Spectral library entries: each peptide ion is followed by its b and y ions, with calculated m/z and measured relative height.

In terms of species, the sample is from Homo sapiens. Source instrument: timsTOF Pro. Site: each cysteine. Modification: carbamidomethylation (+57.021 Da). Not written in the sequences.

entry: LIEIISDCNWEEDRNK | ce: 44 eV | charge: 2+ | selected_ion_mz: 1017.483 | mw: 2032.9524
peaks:
227.175/672 b2;261.156/405 y2;356.218/948 b3;417.257/1000 y3;469.302/448 b4;532.284/578 y4;582.386/422 b5;661.326/457 y5;669.418/586 b6;784.445/466 b7;
790.369/181 y6;944.476/371 b8;976.448/293 y7;1058.519/491 b9;1090.491/224 y8;1244.598/431 b10;1250.522/362 y9;1365.549/250 y10;1452.581/509 y11;1502.683/362 b12;
1565.665/86 y12
$$$$

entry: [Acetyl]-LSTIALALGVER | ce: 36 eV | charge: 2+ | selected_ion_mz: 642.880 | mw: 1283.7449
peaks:
243.134/346 b2;403.230/207 y3;457.266/197 b4;460.251/539 y4;528.303/312 b5;573.336/361 y5;641.387/260 b6;644.373/385 y6;712.424/144 b7;757.457/620 y7;
828.494/1000 y8;941.578/269 y9;1042.625/385 y10;1129.658/125 y11
$$$$

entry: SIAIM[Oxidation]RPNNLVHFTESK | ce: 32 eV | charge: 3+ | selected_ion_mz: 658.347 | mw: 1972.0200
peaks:
234.145/612 y2;272.160/244 b3;374.685/425 y6(2+);385.245/300 b4;424.219/444 y7(2+);507.263/325 b9(2+);563.805/431 b10(2+);748.362/62 y6;847.431/256 y7;851.441/562 y14(2+);
870.448/250 b15(2+);886.959/1000 y15(2+);899.477/306 b8;913.965/319 b16(2+);1362.731/181 b12
$$$$

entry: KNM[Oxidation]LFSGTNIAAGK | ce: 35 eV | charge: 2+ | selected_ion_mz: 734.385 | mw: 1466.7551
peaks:
204.134/864 y2;243.145/1000 b2;275.171/192 y3;346.208/706 y4;390.181/554 b3;459.293/232 y5;503.265/723 b4;573.336/396 y6;650.333/266 b5;674.383/215 y7;
731.405/271 y8;737.365/311 b6;794.387/356 b7;818.437/418 y9;895.434/153 b8;965.505/429 y10;1009.477/249 b9;1078.589/441 y11;1122.561/141 b10;1193.598/198 b11;
1225.625/237 y12;1264.635/294 b12;1321.657/209 b13;1339.667/147 y13
$$$$

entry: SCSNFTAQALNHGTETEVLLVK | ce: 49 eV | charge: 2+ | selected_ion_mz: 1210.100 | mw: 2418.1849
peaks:
359.265/1000 y3;596.213/282 b5;896.357/493 b8;930.551/239 y8;1088.620/887 y10;1194.521/521 b11
$$$$